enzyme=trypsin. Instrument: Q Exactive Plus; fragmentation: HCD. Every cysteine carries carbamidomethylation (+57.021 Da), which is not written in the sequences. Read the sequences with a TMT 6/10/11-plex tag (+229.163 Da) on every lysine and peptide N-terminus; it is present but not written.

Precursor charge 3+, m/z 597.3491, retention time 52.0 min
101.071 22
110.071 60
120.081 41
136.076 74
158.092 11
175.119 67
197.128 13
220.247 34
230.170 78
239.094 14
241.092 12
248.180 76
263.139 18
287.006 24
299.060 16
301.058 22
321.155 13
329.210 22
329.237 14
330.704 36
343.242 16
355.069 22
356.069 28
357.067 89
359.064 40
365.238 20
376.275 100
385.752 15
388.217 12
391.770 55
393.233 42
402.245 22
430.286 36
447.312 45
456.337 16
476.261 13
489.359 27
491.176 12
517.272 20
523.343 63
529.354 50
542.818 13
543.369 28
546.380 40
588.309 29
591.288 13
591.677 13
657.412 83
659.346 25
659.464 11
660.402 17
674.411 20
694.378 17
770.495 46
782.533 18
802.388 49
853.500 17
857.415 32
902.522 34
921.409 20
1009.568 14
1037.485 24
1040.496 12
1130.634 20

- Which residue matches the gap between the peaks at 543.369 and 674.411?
  The residue matching the gap of 131.042 is methionine (M), residue mass 131.040.

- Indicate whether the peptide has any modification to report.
  None.

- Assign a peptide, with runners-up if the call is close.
  SLIMLDIDHFK
Posterior probability: 99%
Next best: -

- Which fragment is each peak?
  376.275 y_1+, 523.343 y_2+, 660.402 y_3+, 330.704 y_3++, 388.217 y_4++, 430.286 b_2+, 543.369 b_3+, 674.411 b_4+, 902.522 b_6+, 1130.634 b_8+, 591.677 p-NH3+++, 110.071 Imm-H, 120.081 Imm-F, 230.170 tag ion